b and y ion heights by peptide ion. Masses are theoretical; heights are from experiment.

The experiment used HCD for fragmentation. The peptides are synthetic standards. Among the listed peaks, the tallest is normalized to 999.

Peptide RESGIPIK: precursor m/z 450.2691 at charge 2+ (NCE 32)
147.113 469 y1
260.197 45 y2
272.148 10 b5^2
286.151 12 b2
320.674 49 b6^2
357.250 156 y3
430.204 135 b4
543.289 999 b5
640.341 32 b6
743.430 19 y7
753.425 198 b7

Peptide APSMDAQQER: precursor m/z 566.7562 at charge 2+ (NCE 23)
169.097 151 b2
175.119 47 y1
256.129 102 b3
304.162 31 y2
373.675 5 y6^2
387.170 65 b4
432.220 64 y3
439.195 9 y7^2
482.711 89 y8^2
502.197 87 b5
531.238 999 y9^2
560.279 107 y4
573.234 33 b6
631.316 157 y5
701.292 29 b7
746.343 308 y6
829.351 17 b8
877.383 136 y7
958.393 23 b9
964.415 421 y8
1061.468 20 y9

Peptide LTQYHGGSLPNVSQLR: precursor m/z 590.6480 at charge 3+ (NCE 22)
175.119 9 y1
215.139 50 b2
252.150 6 y4^2
288.203 15 y2
301.685 12 y5^2
322.164 1 b5^2
343.198 3 b3
379.185 1 b7^2
407.233 999 y7^2
416.262 28 y3
422.701 22 b8^2
463.775 26 y8^2
479.243 76 b9^2
503.294 219 y4
506.261 1 b4
527.769 37 b10^2
564.312 5 y11^2
584.791 78 b11^2
602.362 73 y5
632.841 10 y12^2
634.325 61 b12^2
643.320 9 b5
677.841 8 b13^2
700.341 3 b6
714.373 16 y13^2
716.405 66 y6
741.870 2 b14^2
757.363 5 b7
778.402 54 y14^2
798.412 11 b15^2
813.458 159 y7
828.926 35 y15^2
844.395 45 b8
926.542 2 y8
957.479 182 b9
1013.574 1 y9
1127.617 1 y11
1168.575 17 b11
1267.643 2 b12